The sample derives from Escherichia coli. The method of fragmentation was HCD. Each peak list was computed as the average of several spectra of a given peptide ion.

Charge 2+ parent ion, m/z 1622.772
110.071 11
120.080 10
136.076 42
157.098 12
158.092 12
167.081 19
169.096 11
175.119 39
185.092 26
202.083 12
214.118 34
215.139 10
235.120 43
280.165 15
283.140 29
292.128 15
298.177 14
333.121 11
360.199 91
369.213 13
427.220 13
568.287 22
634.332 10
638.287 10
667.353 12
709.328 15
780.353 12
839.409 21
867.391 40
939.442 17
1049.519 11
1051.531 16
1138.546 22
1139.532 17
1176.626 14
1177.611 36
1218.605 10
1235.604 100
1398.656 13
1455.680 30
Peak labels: y1+ at 175.119, y3+ at 360.199, y5+ at 638.287, y6+ at 709.328, y7+ at 780.353, y8+ at 867.391, y10+ at 1051.531, y11+ at 1138.546, y12+ at 1235.604, y13+ at 1398.656, y14+ at 1455.680, y1-NH3+ at 158.092, VG internal at 157.098, PS-H2O internal at 167.081, PS internal at 185.092, PH internal at 235.120, PSL-H2O internal at 280.165, YQ internal at 292.128, PSL internal at 298.177, PSLA internal at 369.213, PHVYA internal at 568.287, PHVYAV internal at 667.353, immonium H at 110.071, immonium Y at 136.076, y11+ iso1 at 1139.532
Top hit: M(+15.99)YQTAQPHVYAVGDVIGYPSLASAAYDQGR
Chance of being right: 0.90
Competing matches: none
Elemental formula: C144H214N38O46S
Calculated mass: 3243.5295 Da
Bond coverage: 11 of 29